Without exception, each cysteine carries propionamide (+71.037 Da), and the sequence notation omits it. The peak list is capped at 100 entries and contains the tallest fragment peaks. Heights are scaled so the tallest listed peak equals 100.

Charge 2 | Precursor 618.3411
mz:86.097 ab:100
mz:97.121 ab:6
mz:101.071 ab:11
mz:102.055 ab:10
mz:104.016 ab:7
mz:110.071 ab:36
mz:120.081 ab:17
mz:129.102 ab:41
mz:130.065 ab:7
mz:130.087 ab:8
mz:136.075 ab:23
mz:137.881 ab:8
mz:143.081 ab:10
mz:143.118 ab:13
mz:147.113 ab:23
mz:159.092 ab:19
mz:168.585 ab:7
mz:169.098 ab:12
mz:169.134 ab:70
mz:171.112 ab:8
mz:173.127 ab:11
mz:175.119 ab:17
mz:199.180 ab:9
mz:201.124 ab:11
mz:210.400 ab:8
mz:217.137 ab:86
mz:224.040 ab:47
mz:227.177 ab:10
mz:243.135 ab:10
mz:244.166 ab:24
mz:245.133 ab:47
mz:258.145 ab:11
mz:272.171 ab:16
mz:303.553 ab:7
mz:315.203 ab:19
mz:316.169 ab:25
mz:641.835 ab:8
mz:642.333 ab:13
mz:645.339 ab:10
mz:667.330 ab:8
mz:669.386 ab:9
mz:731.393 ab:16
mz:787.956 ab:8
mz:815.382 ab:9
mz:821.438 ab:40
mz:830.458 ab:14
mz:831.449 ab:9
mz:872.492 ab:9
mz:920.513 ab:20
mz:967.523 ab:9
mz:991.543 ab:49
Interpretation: LMAVTEYIAPK
P(correct): 99%
Other candidates: none in contention
Modified residues: none
Bonds covered: 7 of 10
Protein: Large ribosomal subunit protein uL10m (MRPL10, Q3MHY7)
Location: 47-57
Organism: Bos taurus
Fragment matches: y1 = 147.113, y2 = 244.166, y3 = 315.203, y7 = 821.438, y8 = 920.513, y9 = 991.543, b2 = 245.133, b3 = 316.169, b6 = 645.339, y1-18 = 129.102, y1-17 = 130.087, a2 = 217.137, internal-AV-28 = 143.118, internal-AP = 169.098, internal-AV = 171.112, internal-VT-28 = 173.127, internal-VT = 201.124, immonium L/I = 86.097, immonium E = 102.055, immonium Y = 136.075

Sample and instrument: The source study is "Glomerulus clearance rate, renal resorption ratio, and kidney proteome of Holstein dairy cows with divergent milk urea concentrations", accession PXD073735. Sample species: Bos taurus. Sample conditions: strain: German Holstein; material: kidney cortex and medulla; medium: total mixed ration, 15% crude protein. Digested with trypsin. The mass spectrometer used for acquisition was Q Exactive HF.